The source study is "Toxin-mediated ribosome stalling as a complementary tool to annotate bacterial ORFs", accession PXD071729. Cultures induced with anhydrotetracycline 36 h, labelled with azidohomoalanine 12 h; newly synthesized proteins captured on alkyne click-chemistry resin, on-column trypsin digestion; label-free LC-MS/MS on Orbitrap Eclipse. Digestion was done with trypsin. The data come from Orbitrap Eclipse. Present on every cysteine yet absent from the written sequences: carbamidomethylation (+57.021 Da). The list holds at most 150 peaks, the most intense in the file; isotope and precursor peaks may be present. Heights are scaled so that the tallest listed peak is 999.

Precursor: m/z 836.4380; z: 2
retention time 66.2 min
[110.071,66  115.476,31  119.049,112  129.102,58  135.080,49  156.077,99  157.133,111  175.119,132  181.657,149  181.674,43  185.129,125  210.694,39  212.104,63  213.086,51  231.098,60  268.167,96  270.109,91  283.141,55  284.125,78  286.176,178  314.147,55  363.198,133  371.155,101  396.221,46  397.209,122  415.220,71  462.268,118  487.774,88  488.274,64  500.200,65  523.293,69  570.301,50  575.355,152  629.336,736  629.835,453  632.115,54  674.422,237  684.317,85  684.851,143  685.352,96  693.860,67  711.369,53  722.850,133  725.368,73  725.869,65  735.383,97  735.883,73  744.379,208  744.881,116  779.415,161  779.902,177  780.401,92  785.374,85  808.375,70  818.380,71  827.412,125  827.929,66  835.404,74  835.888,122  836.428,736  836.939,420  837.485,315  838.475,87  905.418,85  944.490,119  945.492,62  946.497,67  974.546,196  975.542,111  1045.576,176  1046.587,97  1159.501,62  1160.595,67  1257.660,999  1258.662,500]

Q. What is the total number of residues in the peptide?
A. 15 residues long.

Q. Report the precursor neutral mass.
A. Multiplying (m/z − 1.00728) by 2 gives a neutral mass of 1670.861 Da.

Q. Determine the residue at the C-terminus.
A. Arginine, symbol R.

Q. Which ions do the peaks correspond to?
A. 110.071 is immonium H, 157.133 is a2+, 175.119 is y1+, 185.129 is b2+, 213.086 is int(PD), 231.098 is int(TE), 268.167 is b3-H2O+, 284.125 is int(PDA), 286.176 is b3+, 363.198 is y3+, 397.209 is b4-H2O+, 415.220 is b4+, 462.268 is y4+, 487.774 is y8++, 488.274 is y8++ 13C, 523.293 is y9++, 575.355 is y5+, 629.336 is y11++, 629.835 is y11++ 13C, 674.422 is y6+, 684.851 is y12-H2O++, 685.352 is y12-H2O++ 13C, 693.860 is y12++, 735.383 is y13-H2O++, 735.883 is y13-H2O++ 13C, 744.379 is y13++, 744.881 is y13++ 13C, 779.902 is y14++, 780.401 is y14++ 13C, 827.929 is p-NH3++, 974.546 is y8+, 975.542 is y8+ 13C, 1045.576 is y9+, 1046.587 is y9+ 13C, 1160.595 is y10+, 1257.660 is y11+, 1258.662 is y11+ 13C

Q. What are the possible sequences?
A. LATEPDAHYVLVSTR
Match confidence: 0.99
Runners-up: none